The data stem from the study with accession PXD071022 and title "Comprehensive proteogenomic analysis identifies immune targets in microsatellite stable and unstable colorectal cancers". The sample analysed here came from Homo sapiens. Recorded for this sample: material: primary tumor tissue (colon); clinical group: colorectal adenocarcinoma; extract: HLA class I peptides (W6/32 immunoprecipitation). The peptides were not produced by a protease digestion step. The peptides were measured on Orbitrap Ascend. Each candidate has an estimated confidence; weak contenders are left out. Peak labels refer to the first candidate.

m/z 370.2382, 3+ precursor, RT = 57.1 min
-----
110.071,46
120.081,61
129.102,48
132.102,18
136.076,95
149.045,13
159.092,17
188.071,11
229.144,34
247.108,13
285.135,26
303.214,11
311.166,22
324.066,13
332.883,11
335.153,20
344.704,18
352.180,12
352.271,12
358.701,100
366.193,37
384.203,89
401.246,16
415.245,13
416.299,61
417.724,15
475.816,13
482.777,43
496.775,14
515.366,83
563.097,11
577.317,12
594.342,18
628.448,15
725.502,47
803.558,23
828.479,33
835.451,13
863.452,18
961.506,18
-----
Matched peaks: {"132.102": "y1+", "416.299": "y3+", "515.366": "y4+", "628.448": "y5+", "725.502": "y6+", "285.135": "b2+", "384.203": "b3+", "594.342": "b5+", "366.193": "b3-H2O+", "110.071": "immonium H", "120.081": "immonium F"}
Ranking:
#1 HFVPLVKRL - 0.99
Modifications: none | Monoisotopic mass: 1107.6917 Da | Bond coverage: 6 of 8 | Protein: Serine/threonine-protein phosphatase 2A 65 kDa regulatory subunit A alpha isoform (PPP2R1A, P30153) | Neutral mass: 1107.693 Da | Order taken from the database: H1-F2, K7-R8